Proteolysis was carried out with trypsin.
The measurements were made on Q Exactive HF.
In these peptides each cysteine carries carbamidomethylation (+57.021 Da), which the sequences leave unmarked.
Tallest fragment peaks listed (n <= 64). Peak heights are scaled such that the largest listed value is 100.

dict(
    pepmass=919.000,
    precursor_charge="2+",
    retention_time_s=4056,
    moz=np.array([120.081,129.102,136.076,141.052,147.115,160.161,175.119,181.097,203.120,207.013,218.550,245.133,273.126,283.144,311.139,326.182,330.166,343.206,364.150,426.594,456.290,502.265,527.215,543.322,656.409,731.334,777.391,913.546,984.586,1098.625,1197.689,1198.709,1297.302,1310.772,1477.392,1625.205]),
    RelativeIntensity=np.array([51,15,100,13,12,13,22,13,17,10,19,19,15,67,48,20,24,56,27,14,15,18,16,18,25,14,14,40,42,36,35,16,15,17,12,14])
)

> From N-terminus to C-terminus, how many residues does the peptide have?
The peptide has 17 residues.

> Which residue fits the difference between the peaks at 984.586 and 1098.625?
The two peaks differ by 114.039; this matches asparagine (N), residue mass 114.043.

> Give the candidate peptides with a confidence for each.
YFTDIVNAGTVISIPAR (confident, 99%)

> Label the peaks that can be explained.
120.081: Imm-F
136.076: Imm-Y
175.119: y1
283.144: a2
311.139: b2
326.182: y3-NH3
330.166: int(TDI)
343.206: y3
364.150: int(FTD)
456.290: y4
527.215: b4
543.322: y5
656.409: y6
913.546: y9
984.586: y10
1098.625: y11
1197.689: y12
1310.772: y13